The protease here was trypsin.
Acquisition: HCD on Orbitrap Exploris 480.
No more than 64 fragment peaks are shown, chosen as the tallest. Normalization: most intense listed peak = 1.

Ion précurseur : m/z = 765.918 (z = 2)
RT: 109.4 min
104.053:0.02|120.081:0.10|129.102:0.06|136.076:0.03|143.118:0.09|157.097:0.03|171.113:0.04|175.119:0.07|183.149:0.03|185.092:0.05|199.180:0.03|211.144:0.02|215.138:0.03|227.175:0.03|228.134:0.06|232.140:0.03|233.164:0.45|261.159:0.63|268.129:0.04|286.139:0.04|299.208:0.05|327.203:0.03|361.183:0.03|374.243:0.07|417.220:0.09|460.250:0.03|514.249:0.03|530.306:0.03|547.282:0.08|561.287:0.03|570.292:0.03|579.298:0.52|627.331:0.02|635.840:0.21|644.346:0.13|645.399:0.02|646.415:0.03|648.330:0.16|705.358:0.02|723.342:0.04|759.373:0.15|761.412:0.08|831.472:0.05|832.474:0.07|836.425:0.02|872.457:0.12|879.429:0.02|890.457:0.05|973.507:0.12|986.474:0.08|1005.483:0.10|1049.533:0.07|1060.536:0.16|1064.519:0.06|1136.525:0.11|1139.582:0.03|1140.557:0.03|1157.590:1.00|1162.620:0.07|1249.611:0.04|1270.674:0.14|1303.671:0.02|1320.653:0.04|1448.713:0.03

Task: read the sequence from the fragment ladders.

With a charge of 2+, the precursor at m/z 765.918 amounts to 1529.821 Da as a neutral molecule.

Starting from water plus a proton (19.018), the y series reads from the C-terminus:
y1 175.119: +156.101 = R
y2 232.140: +57.021 = G
y4 417.220: +185.080 = possibly A + N, or G + Q (order not shown)
y5 530.306: +113.086 = L/I
y6 644.346: +114.040 = N
y7 759.373: +115.027 = D
y8 872.457: +113.084 = L/I
y9 973.507: +101.050 = T
y10 1060.536: +87.029 = S
y11 1157.590: +97.054 = P
y12 1270.674: +113.084 = L/I
Delta mass, final y ion to intact peptide (MH+): 260.15 = possibly F + L/I (order not shown)

b fragments, read from the N-terminus, starting with one proton (1.007):
b2 261.159: +260.152 = possibly F + L/I (order not shown)
b3 374.243: +113.084 = L/I

What the steps support is [260.152]LPSTLDNL[185.080]GR; they leave the rest open. L stands for leucine or isoleucine, which have the same mass.

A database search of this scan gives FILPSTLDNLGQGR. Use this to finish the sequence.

260.152: FI, 260.152 by calculation
185.080: GQ, 185.080 by calculation
Peptide mass: 1529.820 Da (calculated).

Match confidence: 0.99
Fragment annotation: F immonium at 120.081; int. PS-CO at 157.097; y1 at 175.119; int. LP-CO at 183.149; int. PS at 185.092; int. IL-CO at 199.180; int. LP at 211.144; int. TL at 215.138; int. IL at 227.175; y2 at 232.140; a2 at 233.164; b2 at 261.159; int. PST-H2O at 268.129; int. PST at 286.139; b3 at 374.243; y4 at 417.220; int. PSTLD at 514.249; y5 at 530.306; y11-H2O++ at 570.292; y11++ at 579.298; y12++ at 635.840; y6 at 644.346; y7 at 759.373; y8 at 872.457; y9 at 973.507; y10 at 1060.536; y11-H2O at 1139.582; y11-NH3 at 1140.557; y11 at 1157.590; y12 at 1270.674
Another precursor seems to contribute: GLGVAEVSHQAIMDELTSVADR [z=3] - b2 at 171.113; b3 at 228.134; b4 at 327.203; y3 at 361.183; y4 at 460.250; y5 at 547.282; y6 at 648.330; y7 at 761.412; y8 at 890.457; y9 at 1005.483; b11 at 1049.533; y10 at 1136.525; b12 at 1162.620; y11 at 1249.611; y12 at 1320.653